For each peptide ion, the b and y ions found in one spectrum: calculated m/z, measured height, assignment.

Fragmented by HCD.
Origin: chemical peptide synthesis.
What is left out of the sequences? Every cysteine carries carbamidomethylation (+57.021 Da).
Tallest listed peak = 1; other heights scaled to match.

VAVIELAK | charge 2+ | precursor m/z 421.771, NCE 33
147.113 / 0.22 "y1+"
171.113 / 0.85 "b2+"
218.150 / 0.34 "y2+"
270.181 / 0.08 "b3+"
287.184 / 0.02 "y5++"
331.234 / 0.38 "y3+"
336.718 / 0.04 "y6++"
460.277 / 0.45 "y4+"
512.308 / 0.01 "b5+"
573.361 / 0.75 "y5+"
672.429 / 1.00 "y6+"
743.466 / 0.84 "y7+"

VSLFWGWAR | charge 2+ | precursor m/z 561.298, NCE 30
175.119 / 0.06 "y1+"
187.108 / 0.18 "b2+"
246.156 / 0.04 "y2+"
300.192 / 0.10 "b3+"
338.172 / 0.03 "y5++"
411.706 / 0.07 "y6++"
432.235 / 0.07 "y3+"
447.260 / 0.04 "b4+"
468.248 / 0.03 "y7++"
489.257 / 0.61 "y4+"
633.340 / 0.02 "b5+"
675.336 / 1.00 "y5+"
822.405 / 0.80 "y6+"
935.489 / 0.30 "y7+"
1022.521 / 0.31 "y8+"

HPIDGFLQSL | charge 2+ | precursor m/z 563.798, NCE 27
110.071 / 0.04 "immonium H"
132.102 / 0.25 "y1+"
219.134 / 1.00 "y2+"
235.119 / 0.09 "b2+"
334.164 / 0.04 "b6++"
347.193 / 0.13 "y3+"
348.203 / 0.04 "b3+"
390.706 / 0.27 "b7++"
454.735 / 0.10 "b8++"
460.277 / 0.01 "y4+"
463.230 / 0.03 "b4+"
498.251 / 0.16 "b9++"
520.251 / 0.06 "b5+"
667.320 / 0.92 "b6+"
780.404 / 0.77 "b7+"
908.462 / 0.83 "b8+"
995.495 / 0.13 "b9+"

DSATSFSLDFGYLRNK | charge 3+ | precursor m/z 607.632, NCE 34
131.081 / 0.05 "y2++"
147.113 / 1.00 "y1+"
203.066 / 0.33 "b2+"
261.156 / 0.32 "y2+"
375.151 / 0.11 "b4+"
417.257 / 0.10 "y3+"
449.251 / 0.21 "y7++"
506.764 / 0.18 "y8++"
530.341 / 0.20 "y4+"
606.822 / 0.26 "y10++"
680.356 / 0.30 "y11++"
693.404 / 0.25 "y5+"
723.872 / 0.45 "y12++"
750.426 / 0.75 "y6+"
774.396 / 0.17 "y13++"
809.915 / 0.15 "y14++"
897.494 / 0.74 "y7+"
1012.521 / 0.83 "y8+"
1125.605 / 0.15 "y9+"
1212.637 / 0.28 "y10+"

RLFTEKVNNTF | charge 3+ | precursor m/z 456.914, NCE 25
166.086 / 1.00 "y1+"
259.658 / 0.02 "b4++"
267.134 / 0.08 "y2+"
270.192 / 0.10 "b2+"
417.261 / 0.19 "b3+"
437.761 / 0.06 "b7++"
494.782 / 0.16 "b8++"
518.309 / 0.10 "b4+"
551.804 / 0.30 "b9++"
602.328 / 0.19 "b10++"
647.351 / 0.21 "b5+"
775.446 / 0.02 "b6+"
874.515 / 0.04 "b7+"

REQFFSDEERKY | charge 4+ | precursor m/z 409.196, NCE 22
182.081 / 0.13 "y1+"
207.608 / 0.04 "b3++"
286.151 / 0.09 "b2+"
298.164 / 0.02 "y4++"
358.501 / 0.08 "y8+++"
362.685 / 0.05 "y5++"
398.193 / 0.03 "b6++"
407.524 / 0.03 "y9+++"
414.210 / 0.55 "b3+"
420.198 / 0.07 "y6++"
463.714 / 1.00 "y7++"
466.277 / 0.04 "y3+"
537.249 / 0.81 "y8++"
561.278 / 0.30 "b4+"
595.320 / 0.03 "y4+"
610.783 / 0.13 "y9++"
724.362 / 0.04 "y5+"
839.389 / 0.02 "y6+"
926.421 / 0.04 "y7+"

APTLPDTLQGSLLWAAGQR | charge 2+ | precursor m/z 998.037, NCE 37
169.097 / 0.41 "b2+"
175.119 / 0.33 "y1+"
270.145 / 1.00 "b3+"
431.236 / 0.25 "y4+"
502.273 / 0.20 "y5+"
688.353 / 0.14 "y6+"
1058.574 / 0.54 "y10+"
1186.633 / 0.47 "y11+"
1299.717 / 0.21 "y12+"
1612.844 / 0.82 "y15+"